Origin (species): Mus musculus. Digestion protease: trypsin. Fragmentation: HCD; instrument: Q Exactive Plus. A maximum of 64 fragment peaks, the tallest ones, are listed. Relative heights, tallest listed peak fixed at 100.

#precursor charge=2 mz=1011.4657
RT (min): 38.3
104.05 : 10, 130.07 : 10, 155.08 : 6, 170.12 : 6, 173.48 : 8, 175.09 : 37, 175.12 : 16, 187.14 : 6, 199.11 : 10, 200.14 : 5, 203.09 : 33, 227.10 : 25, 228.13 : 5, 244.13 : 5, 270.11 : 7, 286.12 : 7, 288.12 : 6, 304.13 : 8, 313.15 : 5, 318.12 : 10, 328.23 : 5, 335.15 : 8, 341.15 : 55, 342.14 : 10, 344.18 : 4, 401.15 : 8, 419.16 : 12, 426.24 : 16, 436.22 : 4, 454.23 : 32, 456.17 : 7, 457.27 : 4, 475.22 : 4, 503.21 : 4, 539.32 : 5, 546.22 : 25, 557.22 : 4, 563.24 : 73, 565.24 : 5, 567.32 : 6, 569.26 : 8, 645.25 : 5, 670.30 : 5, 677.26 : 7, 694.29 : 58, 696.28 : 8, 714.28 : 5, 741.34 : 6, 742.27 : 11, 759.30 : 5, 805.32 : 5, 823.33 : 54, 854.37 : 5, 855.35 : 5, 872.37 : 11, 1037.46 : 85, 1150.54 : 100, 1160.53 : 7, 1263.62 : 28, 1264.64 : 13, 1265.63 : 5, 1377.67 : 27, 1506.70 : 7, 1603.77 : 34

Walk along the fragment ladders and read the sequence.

The precursor's neutral mass is 2020.917 Da, given m/z 1011.4657 and charge 2+.

y ions in order from the C-terminus, measured from water plus a proton (19.018):
y1 175.12: +156.10 = R
y2 335.15: +160.03 = C(+57.02)
y4 563.24: +228.09 = possibly M + P, or N + N (order not shown)
y5 694.29: +131.05 = M
y6 823.33: +129.04 = E
y(n) 1037.46: +214.13 = possibly L/I + T (order not shown)
y(n) 1150.54: +113.08 = L/I
y(n) 1263.62: +113.08 = L/I
y(n) 1377.67: +114.05 = N
y(n) 1506.70: +129.03 = E
y(n) 1603.77: +97.07 = P
Last y -> MH+ (whole peptide): 418.15 = a stretch that the mass alone does not identify

Here is the b series, read from the N-terminus and starting from a proton (1.007):
b2 203.09: +202.08 = possibly A + M, or T + T (order not shown)
b3 304.13: +101.04 = T
b4 419.16: +115.03 = D
b6 645.25: +226.09 = possibly E + P (order not shown)
b7 759.30: +114.05 = N
b8 872.37: +113.07 = L/I

Partial sequence: [202.08]TDPENLL[214.13]EM[228.09]C(+57.02)R. L stands for leucine or isoleucine, which have the same mass.

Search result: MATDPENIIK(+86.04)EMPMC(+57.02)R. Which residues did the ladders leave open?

Gap 202.08 -> MA (202.078)
Gap 214.13 -> K(+86.04) (214.132)
Gap 228.09 -> PM (228.093)
Total: 2020.909 Da calculated, 2020.917 Da from the precursor.

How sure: probable, 90%
Assigned peaks:
| m/z | ion |
|---|---|
| 104.05 | Imm-M |
| 175.09 | a2 |
| 175.12 | y1 |
| 199.11 | int PE-CO |
| 200.14 | int NI-CO |
| 203.09 | b2 |
| 227.10 | int PE |
| 228.13 | int NI |
| 270.11 | int ATD-H2O |
| 286.12 | b3-H2O |
| 288.12 | int ATD |
| 304.13 | b3 |
| 318.12 | y2-NH3 |
| 328.23 | int IK(+86.04) |
| 335.15 | y2 |
| 341.15 | int PEN |
| 344.18 | int K(+86.04)E |
| 401.15 | b4-H2O |
| 419.16 | b4 |
| 454.23 | int PENI |
| 456.17 | int DPEN |
| 457.27 | int IK(+86.04)E |
| 475.22 | int K(+86.04)EM |
| 546.22 | y4-NH3 |
| 563.24 | y4 |
| 567.32 | int PENII |
| 645.25 | b6 |
| 677.26 | y5-NH3 |
| 694.29 | y5 |
| 742.27 | b7-NH3 |
| 759.30 | b7 |
| 805.32 | y6-H2O |
| 823.33 | y6 |
| 854.37 | b8-H2O |
| 855.35 | b8-NH3 |
| 872.37 | b8 |
| 1037.46 | y7 |
| 1150.54 | y8 |
| 1263.62 | y9 |
| 1377.67 | y10 |
| 1506.70 | y11 |
| 1603.77 | y12 |